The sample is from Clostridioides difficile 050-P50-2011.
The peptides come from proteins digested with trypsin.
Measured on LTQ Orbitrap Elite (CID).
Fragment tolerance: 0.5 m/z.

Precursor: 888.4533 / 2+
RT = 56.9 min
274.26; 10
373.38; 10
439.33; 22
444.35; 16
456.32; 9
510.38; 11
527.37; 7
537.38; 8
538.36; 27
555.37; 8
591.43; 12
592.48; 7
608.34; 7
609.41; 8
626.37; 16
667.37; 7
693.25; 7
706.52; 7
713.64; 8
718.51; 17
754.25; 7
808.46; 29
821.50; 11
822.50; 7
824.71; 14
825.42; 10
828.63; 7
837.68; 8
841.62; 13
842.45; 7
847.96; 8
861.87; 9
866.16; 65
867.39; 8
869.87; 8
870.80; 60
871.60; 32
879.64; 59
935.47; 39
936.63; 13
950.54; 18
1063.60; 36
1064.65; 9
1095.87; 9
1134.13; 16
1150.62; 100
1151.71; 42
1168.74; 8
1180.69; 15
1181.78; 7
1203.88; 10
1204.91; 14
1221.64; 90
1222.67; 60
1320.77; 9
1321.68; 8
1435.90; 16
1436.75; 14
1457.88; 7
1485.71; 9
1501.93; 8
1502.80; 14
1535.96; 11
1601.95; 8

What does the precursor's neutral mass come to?
Multiplying (m/z − 1.00728) by 2 gives a neutral mass of 1774.892 Da.

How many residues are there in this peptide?
16 residues long.

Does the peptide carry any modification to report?
No, none to report.

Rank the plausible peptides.
1) QIVDVASQNDDFAVVR - confident

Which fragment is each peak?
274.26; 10 [y(2)]
373.38; 10 [y(3)]
439.33; 22 [b(4)-17]
444.35; 16 [y(4)]
456.32; 9 [b(4)]
510.38; 11 [?]
527.37; 7 [a(5)]
537.38; 8 [b(5)-18]
538.36; 27 [b(5)-17]
555.37; 8 [b(5)]
591.43; 12 [y(5)]
592.48; 7 [?]
608.34; 7 [b(6)-18]
609.41; 8 [b(6)-17]
626.37; 16 [b(6)]
667.37; 7 [?]
693.25; 7 [?]
706.52; 7 [y(6)]
713.64; 8 [b(7)]
718.51; 17 [y(13)(2+)]
754.25; 7 [?]
808.46; 29 [?]
821.50; 11 [y(7)]
822.50; 7 [y(7) iso1]
824.71; 14 [y(15)(2+)]
825.42; 10 [?]
828.63; 7 [?]
837.68; 8 [?]
841.62; 13 [b(8)]
842.45; 7 [b(8) iso1]
847.96; 8 [?]
861.87; 9 [?]
866.16; 65 [?]
867.39; 8 [?]
869.87; 8 [?]
870.80; 60 [?]
871.60; 32 [?]
879.64; 59 [prec-18(2+)]
935.47; 39 [y(8)]
936.63; 13 [y(8) iso1]
950.54; 18 [?]
1063.60; 36 [y(9)]
1064.65; 9 [y(9) iso1]
1095.87; 9 [?]
1134.13; 16 [?]
1150.62; 100 [y(10)]
1151.71; 42 [y(10) iso1]
1168.74; 8 [b(11)-17]
1180.69; 15 [?]
1181.78; 7 [?]
1203.88; 10 [?]
1204.91; 14 [?]
1221.64; 90 [y(11)]
1222.67; 60 [y(11) iso1]
1320.77; 9 [y(12)]
1321.68; 8 [y(12) iso1]
1435.90; 16 [?]
1436.75; 14 [?]
1457.88; 7 [?]
1485.71; 9 [b(14)-17]
1501.93; 8 [?]
1502.80; 14 [b(14)]
1535.96; 11 [?]
1601.95; 8 [b(15)]

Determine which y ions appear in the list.
y2, y3, y4, y5, y6, y7, y8, y9, y10, y11, y12, y13 and y15.